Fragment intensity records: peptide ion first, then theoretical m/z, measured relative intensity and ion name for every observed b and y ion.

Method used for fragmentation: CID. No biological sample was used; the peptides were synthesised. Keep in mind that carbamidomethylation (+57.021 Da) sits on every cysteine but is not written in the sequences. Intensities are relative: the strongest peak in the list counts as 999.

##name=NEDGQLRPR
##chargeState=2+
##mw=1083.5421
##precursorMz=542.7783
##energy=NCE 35
m/z	norm. int.	Annotation
363.722	999	y6²⁺
421.236	260	y7²⁺
272.172	80	y2
813.385	60	b7
175.119	20	y1
244.093	20	b2
407.196	20	b7²⁺
428.273	20	y3
455.723	20	b8²⁺
485.757	20	y8²⁺
726.437	20	y6
910.438	20	b8
359.120	10	b3
657.284	10	b6
841.464	10	y7

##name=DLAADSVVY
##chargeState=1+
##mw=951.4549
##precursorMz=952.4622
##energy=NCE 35
m/z	norm. int.	Annotation
771.388	999	b8
672.320	509	b7
486.219	50	b5
573.251	40	b6
837.435	40	y8
371.193	30	b4
653.314	30	y6
724.351	20	y7

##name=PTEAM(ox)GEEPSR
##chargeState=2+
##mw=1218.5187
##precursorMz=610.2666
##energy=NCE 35
m/z	norm. int.	Annotation
561.740	999	y10²⁺
1021.425	929	y9
674.310	809	y6
359.204	729	y3
488.246	500	y4
821.346	410	y7
892.383	400	y8
1122.473	350	y10
546.223	310	b5
511.216	300	y9²⁺
399.187	280	b4
861.329	270	b8
328.150	250	b3
732.287	220	b7
199.108	190	b2
958.382	140	b9
617.289	90	y5
446.695	60	y8²⁺
411.177	40	y7²⁺
603.244	40	b6
175.119	10	y1

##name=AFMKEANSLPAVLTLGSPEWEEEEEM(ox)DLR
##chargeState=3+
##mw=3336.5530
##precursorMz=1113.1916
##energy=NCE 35
m/z	norm. int.	Annotation
1173.544	999	y20²⁺
992.487	949	b9
1607.653	909	y12
804.330	799	y12²⁺
1039.965	659	y17²⁺
1751.707	569	y14
983.423	500	y16²⁺
1259.645	490	b12
876.357	330	y14²⁺
1372.729	310	b13
1195.478	300	y9
932.899	280	y15²⁺
1694.685	280	y13
1066.436	250	y8
1586.861	240	b15
808.351	210	y6
937.393	210	y7
1381.558	210	y10
1730.915	190	b17
679.308	180	y5
865.961	170	b17²⁺
1160.577	170	b11
630.326	160	b12²⁺
737.392	160	b14²⁺
847.846	160	y13²⁺
1089.540	160	b10
1394.655	140	b25²⁺
1330.133	130	b24²⁺
822.445	120	b16²⁺
1473.777	120	b14
1582.228	120	b28²⁺
1643.883	110	b16
678.328	100	b6
792.371	100	b7
793.934	100	b15²⁺
879.403	100	b8
550.265	90	y4
1072.048	90	b20²⁺
1265.612	80	b23²⁺
1864.791	80	y15
1510.600	70	y11
1525.686	70	b27²⁺
607.291	60	b5
686.868	60	b13²⁺
979.009	60	b19²⁺
1136.570	60	b21²⁺
403.230	50	y3
1201.091	50	b22²⁺
1273.602	50	y22²⁺
1965.838	50	y16
580.792	40	b11²⁺
691.282	40	y10²⁺
1230.086	40	y21²⁺
1366.142	40	y24²⁺
1430.663	40	y25²⁺
496.747	30	b9²⁺
545.273	30	b10²⁺
1468.172	30	b26²⁺
404.679	20	y6²⁺
533.721	20	y8²⁺
598.243	20	y9²⁺
755.804	20	y11²⁺
1494.711	10	y26²⁺
1957.010	10	b19

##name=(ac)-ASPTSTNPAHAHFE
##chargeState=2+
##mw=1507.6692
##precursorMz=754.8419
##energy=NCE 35
m/z	norm. int.	Annotation
654.802	999	y12²⁺
698.318	819	y13²⁺
808.374	689	y7
607.781	450	b12²⁺
681.315	350	b13²⁺
922.417	240	y8
1023.464	210	y9
640.284	190	y5
1110.496	130	y10
503.225	110	y4
1006.459	100	b10
432.188	90	y3
555.752	90	y10²⁺
1214.555	90	b12
295.129	80	y2
1077.496	80	b11
399.187	70	b4
606.276	60	y11²⁺
701.310	60	b7
711.321	60	y6
1211.544	50	y11
1308.597	50	y12
486.219	40	b5
512.236	30	y9²⁺
298.140	20	b3
503.733	20	b10²⁺
798.363	20	b8
869.400	20	b9
404.690	10	y7²⁺
461.712	10	y8²⁺

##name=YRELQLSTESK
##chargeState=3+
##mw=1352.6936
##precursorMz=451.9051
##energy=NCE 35
m/z	norm. int.	Annotation
551.267	999	y5
402.224	814	b6²⁺
345.682	762	b5²⁺
445.740	494	b7²⁺
664.351	453	y6
276.137	206	y5²⁺
690.357	196	b5
464.235	165	y4
332.679	155	y6²⁺
803.441	93	b6
562.298	72	b4
560.785	62	b9²⁺
234.145	51	y2
396.709	41	y7²⁺
281.653	31	b4²⁺
363.187	31	y3
320.172	21	b2
496.264	21	b8²⁺
604.301	21	b10²⁺
595.822	10	y10²⁺
792.410	10	y7

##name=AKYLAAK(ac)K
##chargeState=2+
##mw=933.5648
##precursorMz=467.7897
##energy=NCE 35
m/z	norm. int.	Annotation
735.440	999	y6
459.293	539	y4
572.377	350	y5
200.139	260	b2
363.203	140	b3
388.255	120	y3
432.271	110	y7²⁺
788.466	100	b7
147.113	70	y1
476.287	70	b4
317.218	60	y2
547.324	60	b5
618.361	60	b6
368.224	10	y6²⁺
394.737	10	b7²⁺